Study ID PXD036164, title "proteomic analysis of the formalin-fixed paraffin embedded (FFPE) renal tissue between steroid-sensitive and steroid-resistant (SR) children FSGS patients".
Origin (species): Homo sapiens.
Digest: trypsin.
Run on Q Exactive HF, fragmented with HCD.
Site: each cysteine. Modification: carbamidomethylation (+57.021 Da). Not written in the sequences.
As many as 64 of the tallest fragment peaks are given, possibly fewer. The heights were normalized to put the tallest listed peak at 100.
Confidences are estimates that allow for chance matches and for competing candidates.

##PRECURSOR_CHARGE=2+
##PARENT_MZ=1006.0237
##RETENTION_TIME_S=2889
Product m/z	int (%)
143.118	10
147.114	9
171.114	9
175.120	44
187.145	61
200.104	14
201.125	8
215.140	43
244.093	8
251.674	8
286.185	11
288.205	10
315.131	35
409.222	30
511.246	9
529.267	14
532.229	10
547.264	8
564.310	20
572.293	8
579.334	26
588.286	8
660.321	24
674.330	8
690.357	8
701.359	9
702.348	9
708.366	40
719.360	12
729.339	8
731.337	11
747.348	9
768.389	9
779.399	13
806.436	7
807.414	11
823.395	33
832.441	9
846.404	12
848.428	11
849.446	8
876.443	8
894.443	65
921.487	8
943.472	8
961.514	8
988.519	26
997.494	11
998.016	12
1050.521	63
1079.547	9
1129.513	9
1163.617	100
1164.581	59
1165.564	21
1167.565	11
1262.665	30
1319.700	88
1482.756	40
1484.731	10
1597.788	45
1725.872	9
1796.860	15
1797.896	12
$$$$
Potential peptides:
- TIAQDYGVLK[Formyl]ADEGISFR [fairly confident]
Modifications: formylation on K10 | Explained intensity: 69% | Cleavages seen: 14 of 17 | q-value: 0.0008 | From protein: Peroxiredoxin-1 (PRDX1, Q06830) | Organism: Homo sapiens
Marked peaks:
143.118  int GI-28
171.114  int GI
175.120  y1
187.145  a2
200.104  int AQ
201.125  int IS
215.140  b2
244.093  int QD
315.131  int AQD
409.222  y3
511.246  b5-18
529.267  b5
579.334  y5
674.330  b6-18
690.357  y6-18
708.366  y6
731.337  b7-18
823.395  y7
848.428  b8
876.443  y8-18
894.443  y8
943.472  b9-18
961.514  b9
997.494  prec-17^2+
1050.521  y9
1163.617  y10
1262.665  y11
1319.700  y12
1482.756  y13
1597.788  y14
1725.872  y15
1796.860  y16